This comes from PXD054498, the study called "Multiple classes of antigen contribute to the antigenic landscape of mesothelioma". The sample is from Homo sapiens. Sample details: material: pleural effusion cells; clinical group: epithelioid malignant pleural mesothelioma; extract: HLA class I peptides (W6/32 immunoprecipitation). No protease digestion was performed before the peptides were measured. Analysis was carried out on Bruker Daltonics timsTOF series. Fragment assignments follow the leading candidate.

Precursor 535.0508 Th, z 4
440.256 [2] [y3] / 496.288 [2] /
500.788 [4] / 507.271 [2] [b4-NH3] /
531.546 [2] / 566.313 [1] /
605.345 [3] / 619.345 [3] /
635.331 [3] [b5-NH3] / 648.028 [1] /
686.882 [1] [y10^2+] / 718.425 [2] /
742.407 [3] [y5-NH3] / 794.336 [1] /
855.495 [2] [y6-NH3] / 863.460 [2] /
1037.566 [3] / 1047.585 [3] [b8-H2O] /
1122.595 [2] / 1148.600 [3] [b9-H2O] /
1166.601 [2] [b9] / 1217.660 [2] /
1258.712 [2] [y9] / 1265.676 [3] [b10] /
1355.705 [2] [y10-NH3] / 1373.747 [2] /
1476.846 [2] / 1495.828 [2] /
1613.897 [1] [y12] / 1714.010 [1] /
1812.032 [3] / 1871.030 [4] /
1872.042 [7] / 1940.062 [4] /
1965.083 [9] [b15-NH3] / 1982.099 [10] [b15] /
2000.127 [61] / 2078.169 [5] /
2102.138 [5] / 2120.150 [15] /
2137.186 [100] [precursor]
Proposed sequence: RNPRQINWTVLYRRKH [90%]
Precursor mass error: -8.8 ppm | Backbone bonds with an ion: 7 of 15 | Protein match: Large ribosomal subunit protein eL24 (RPL24, P83731) | Position in protein: 44-59 | Species: Homo sapiens | Precursor neutral mass: 2136.174 Da | Order not fixed by the main ion series: R1-R4, Q5-I6, W8-T9, L11-R13, R14-K15